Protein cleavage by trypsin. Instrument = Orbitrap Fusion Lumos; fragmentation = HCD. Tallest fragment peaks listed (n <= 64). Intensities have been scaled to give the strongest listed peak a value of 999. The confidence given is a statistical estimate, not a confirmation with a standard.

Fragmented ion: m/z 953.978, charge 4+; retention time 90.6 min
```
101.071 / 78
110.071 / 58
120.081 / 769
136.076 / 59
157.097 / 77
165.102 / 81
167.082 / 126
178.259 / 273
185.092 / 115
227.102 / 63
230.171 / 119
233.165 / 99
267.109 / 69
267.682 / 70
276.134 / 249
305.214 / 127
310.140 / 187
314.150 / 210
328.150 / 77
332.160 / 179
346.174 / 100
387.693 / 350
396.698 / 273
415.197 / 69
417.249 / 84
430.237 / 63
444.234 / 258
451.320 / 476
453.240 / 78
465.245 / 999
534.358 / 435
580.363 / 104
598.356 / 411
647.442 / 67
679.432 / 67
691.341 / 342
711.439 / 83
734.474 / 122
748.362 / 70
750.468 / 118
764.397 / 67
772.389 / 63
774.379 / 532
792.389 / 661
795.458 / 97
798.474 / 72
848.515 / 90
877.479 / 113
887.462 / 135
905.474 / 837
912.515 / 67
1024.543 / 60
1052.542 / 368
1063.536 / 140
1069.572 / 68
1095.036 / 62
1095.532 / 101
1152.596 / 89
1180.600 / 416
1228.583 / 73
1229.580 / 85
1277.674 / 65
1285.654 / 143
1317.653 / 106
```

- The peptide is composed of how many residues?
  The peptide is 28 residues long.

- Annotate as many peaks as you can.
  b(1) 465.245; b(5) 905.474; imm. F 120.081; b(4) 792.389; b(4)-H2O 774.379; y(1) 451.320; y(2)-CH4SO 534.358; b(7) 1180.600; y(2) 598.356; b(6) 1052.542; b(3) 691.341; internal FQ 276.134; internal PSF-H2O 314.150; internal PET-H2O 310.140; internal PSF 332.160; b(5)-H2O 887.462; whole tag 305.214; internal PS-H2O 167.082; y(4)-CH4SO 734.474; internal PS 185.092; a(5) 877.479; y(17)(2+)+i 1095.532; y(5)-CH4SO 848.515; y(3) 711.439; imm. Q 101.071; internal PET 328.150; internal PS-CO 157.097; y(4) 798.474; internal HE 267.109; a(4) 764.397; y(3)-CH4SO 647.442; y(5) 912.515; y(10)(2+) 772.389; internal PE 227.102; y(17)(2+) 1095.036; a(6) 1024.543; imm. Y 136.076; imm. H 110.071

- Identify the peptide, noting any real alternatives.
  (tmtpro)-C(cam)PETLFQPSFIGMESAGIHETTYNSIM(ox)K(tmtpro)
ID confidence: 99%

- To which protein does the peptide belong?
  Actin, alpha skeletal muscle (Acta1, P68134), residues 259 to 286; it is shared, with other genes numbering 4.

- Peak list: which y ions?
  y1, y2, y3, y4, y5, y10 and y17.

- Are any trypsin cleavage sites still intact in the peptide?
  No missed cleavages.

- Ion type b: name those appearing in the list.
  b1, b3, b4, b5, b6 and b7.